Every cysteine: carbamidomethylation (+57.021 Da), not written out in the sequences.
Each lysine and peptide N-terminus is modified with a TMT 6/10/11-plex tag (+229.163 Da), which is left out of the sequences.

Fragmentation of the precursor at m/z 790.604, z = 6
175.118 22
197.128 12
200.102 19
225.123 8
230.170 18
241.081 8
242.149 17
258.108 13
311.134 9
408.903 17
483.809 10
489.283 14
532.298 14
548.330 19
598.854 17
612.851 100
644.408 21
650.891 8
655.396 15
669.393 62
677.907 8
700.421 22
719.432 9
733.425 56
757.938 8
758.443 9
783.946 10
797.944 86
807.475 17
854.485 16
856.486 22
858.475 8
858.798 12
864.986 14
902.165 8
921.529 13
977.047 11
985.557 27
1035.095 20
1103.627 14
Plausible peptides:
* KLHEEEIQELQAQIQEQHVQIDVDVSKPDLTAALR, probability 99%
Chemical formula: C199[13C]12H348N53[15N]3O66 | Matched intensity: 86% | Species: Homo sapiens | Precursor neutral mass: 4737.580 Da | Residues whose order the peaks leave open: K1-E4, Q11-Q13, I14-Q17, S26-K27, P28-D29, L30-L34
Fragment matches:
* 612.851 = b6 2+
* 797.944 = b9 2+
* 669.393 = b7 2+
* 733.425 = b8 2+
* 985.557 = y16 2+
* 700.421 = y11 2+
* 175.118 = y1
* 856.486 = y8
* 644.408 = y6
* 1035.095 = y17 2+
* 200.102 = QA internal
* 548.330 = b5 2+
* 230.170 = whole tag
* 242.149 = IQ internal
* 408.903 = b6 3+
* 807.475 = y13 2+
* 854.485 = b10 2+
* 1103.627 = y18 2+
* 489.283 = b8 3+
* 532.298 = b9 3+
* 864.986 = y14 2+
* 921.529 = y15 2+
* 258.108 = QE internal
* 977.047 = y16-NH3 2+
* 483.809 = b4 2+
* 758.443 = y12 2+ M+1
* 902.165 = y22 3+
* 757.938 = y12 2+
* 650.891 = y10 2+

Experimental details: Organism of origin: Homo sapiens. Conditions of this sample: strain: SaOS-2; material: osteosarcoma cells; tmt mix: MST4 overexpression and empty vector control, three replicates each. Enzyme used for proteolysis: trypsin. MS instrument: Orbitrap Fusion | fragmentation: HCD.